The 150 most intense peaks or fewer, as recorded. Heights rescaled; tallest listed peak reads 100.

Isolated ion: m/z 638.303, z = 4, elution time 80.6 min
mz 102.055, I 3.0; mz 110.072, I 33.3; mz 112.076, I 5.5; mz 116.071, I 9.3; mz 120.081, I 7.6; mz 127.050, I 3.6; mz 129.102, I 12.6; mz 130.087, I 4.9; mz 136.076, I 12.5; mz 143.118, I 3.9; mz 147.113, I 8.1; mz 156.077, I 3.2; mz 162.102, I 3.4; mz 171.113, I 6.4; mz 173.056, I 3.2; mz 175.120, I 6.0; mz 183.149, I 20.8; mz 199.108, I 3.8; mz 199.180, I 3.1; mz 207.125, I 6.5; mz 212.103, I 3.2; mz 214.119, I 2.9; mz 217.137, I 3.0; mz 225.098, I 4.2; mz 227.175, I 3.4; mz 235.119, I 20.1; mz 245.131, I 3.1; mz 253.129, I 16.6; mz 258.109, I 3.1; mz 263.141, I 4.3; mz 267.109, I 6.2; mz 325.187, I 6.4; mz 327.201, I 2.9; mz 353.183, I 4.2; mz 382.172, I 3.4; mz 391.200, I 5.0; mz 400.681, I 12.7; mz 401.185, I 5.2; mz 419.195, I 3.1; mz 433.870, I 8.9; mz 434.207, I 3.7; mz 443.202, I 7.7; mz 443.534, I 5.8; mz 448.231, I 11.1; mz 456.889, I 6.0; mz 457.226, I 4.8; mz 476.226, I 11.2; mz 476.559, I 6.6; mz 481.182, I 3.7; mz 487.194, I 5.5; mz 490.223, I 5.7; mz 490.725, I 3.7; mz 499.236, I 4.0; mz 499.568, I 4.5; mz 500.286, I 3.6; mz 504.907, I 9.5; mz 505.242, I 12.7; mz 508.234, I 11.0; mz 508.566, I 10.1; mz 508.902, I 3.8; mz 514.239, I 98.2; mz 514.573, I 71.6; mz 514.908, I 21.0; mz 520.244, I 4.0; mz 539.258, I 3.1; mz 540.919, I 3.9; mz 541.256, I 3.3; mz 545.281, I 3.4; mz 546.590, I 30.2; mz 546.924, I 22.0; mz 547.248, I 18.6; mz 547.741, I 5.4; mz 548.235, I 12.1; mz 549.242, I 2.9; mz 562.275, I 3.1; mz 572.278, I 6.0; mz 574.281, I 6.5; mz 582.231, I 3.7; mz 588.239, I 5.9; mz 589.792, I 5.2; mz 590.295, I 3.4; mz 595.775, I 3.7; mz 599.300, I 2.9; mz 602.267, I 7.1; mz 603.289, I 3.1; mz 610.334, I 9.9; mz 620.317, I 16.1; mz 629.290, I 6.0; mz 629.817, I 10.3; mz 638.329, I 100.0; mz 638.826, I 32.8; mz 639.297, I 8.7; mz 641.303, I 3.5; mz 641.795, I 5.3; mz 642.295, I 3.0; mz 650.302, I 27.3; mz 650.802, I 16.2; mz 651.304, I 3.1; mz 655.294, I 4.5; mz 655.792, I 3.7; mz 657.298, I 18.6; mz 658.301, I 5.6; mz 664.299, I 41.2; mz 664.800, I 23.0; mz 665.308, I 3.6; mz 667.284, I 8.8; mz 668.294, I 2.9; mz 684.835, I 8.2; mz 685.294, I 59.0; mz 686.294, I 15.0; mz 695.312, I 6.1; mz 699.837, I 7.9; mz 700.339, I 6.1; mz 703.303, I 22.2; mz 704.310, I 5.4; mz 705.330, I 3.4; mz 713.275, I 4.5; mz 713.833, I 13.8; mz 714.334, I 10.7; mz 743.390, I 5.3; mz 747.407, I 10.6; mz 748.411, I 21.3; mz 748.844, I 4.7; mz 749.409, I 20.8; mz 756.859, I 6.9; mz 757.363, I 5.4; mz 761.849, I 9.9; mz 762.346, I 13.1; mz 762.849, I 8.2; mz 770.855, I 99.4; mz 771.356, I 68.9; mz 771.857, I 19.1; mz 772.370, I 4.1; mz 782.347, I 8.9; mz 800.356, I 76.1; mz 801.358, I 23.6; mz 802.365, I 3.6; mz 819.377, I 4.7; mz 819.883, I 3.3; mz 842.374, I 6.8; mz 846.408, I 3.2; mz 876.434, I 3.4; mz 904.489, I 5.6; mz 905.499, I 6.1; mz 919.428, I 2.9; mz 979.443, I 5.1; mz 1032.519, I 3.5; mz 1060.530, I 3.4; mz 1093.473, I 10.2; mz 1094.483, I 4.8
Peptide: GDGNHTLFHNPHVNPLPTGYEHP
Confidence in the match: confident
Close rivals: none close
PTMs: none
Theoretical neutral mass: 2549.1836 Da
Share of listed intensity explained: 62%
Backbone bonds with an ion: 17 of 22
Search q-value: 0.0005
Source protein: Cytochrome c oxidase subunit 6A2, mitochondrial (Cox6a2, P43023)
Taxon: Mus musculus
Residues the ladder does not order: G1-D2, G3-H5, T18-Y20
Peak assignments:
y1 116.071
y2 253.129
y3 382.172
y6 703.303
y7 800.356
y7++ 400.681
b2 173.056
b5 481.182
b6 582.231
b7 695.312
b8 842.374
b9 979.443
b9++ 490.223
b10 1093.473
b10++ 547.248
b11++ 595.775
b12++ 664.299
b12+++ 443.202
b13++ 713.833
b13+++ 476.226
b14++ 770.855
b14+++ 514.239
b15++ 819.377
b15+++ 546.590
y2-H2O 235.119
y6-H2O 685.294
y7-H2O 782.347
y15-NH3++ 846.408
b12-H2O++ 655.294
b14-H2O++ 761.849
b14-NH3++ 762.346
internal PT-CO 171.113
internal PT 199.108
internal NP 212.103
internal VN 214.119
internal EH 267.109
internal NPL 325.187
internal PTGY 419.195
internal NPHV 448.231
internal GYEH 487.194
internal PHVNP 545.281
internal PTGYE 548.235
immonium E 102.055
immonium H 110.072
immonium F 120.081
immonium Y 136.076
y7++ M+1 401.185
b12+++ M+1 443.534
b13+++ M+1 476.559
b9++ M+1 490.725
b14+++ M+1 514.573
b14+++ M+2 514.908
b15+++ M+1 546.924
internal PTGYE M+1 549.242
b12-H2O++ M+1 655.792
b12++ M+1 664.800
b12++ M+2 665.308
y6-H2O M+1 686.294
y6 M+1 704.310
b13++ M+1 714.334
b14-NH3++ M+1 762.849
b14++ M+1 771.356
b14++ M+2 771.857
y7 M+1 801.358
y7 M+2 802.365
b15++ M+1 819.883
b10 M+1 1094.483

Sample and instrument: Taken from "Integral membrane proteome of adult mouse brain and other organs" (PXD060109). Sample origin: Mus musculus. Sample conditions: genotype: wild type; material: heart; extract: integral membrane fraction (carbonate-extracted); time: adult. The digest was prepared with trypsin.